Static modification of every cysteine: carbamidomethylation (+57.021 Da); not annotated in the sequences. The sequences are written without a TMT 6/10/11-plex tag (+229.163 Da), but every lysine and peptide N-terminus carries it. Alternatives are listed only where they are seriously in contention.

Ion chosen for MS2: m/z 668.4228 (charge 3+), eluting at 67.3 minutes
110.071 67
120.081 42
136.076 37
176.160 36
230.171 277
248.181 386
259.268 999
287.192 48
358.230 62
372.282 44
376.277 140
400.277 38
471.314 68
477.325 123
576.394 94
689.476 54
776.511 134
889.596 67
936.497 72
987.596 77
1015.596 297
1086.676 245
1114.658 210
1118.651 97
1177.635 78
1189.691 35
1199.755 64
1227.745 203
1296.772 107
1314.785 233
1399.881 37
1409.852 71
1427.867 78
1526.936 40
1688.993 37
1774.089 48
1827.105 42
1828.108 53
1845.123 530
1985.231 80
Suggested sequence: AGKEGNVLSLVTK (confident)
Mods: only the fixed ones
Chemical formula: C81[13C]12H162N19[15N]3O25
Matched intensity: 48%
Backbone bonds with an ion: 8 of 12
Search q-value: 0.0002
Protein: Probable ATP-dependent RNA helicase YfmL (yfmL, O34750)
Location: 334-346
Organism: Bacillus subtilis
Observed mass: 2002.247 Da
Explained peaks: 230.171 [cleaved tag], 358.230 [b(2)], 376.277 [y(1)], 477.325 [y(2)], 576.394 [y(3)], 689.476 [y(4)], 776.511 [y(5)], 889.596 [y(6)], 987.596 [a(6)], 1015.596 [b(6)], 1086.676 [a(7)], 1114.658 [b(7)], 1199.755 [a(8)], 1227.745 [b(8)], 1296.772 [b(9)-H2O], 1314.785 [b(9)], 1399.881 [a(10)], 1409.852 [b(10)-H2O], 1427.867 [b(10)], 1526.936 [b(11)]

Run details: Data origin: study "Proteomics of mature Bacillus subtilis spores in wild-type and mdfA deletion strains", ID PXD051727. Organism of origin: Bacillus subtilis PY79. Recorded for this sample: strain: PY79; material: mature spores; extract: high pH reversed-phase peptide fraction; fraction: 7. Digestion: trypsin. Data were collected on Orbitrap Fusion.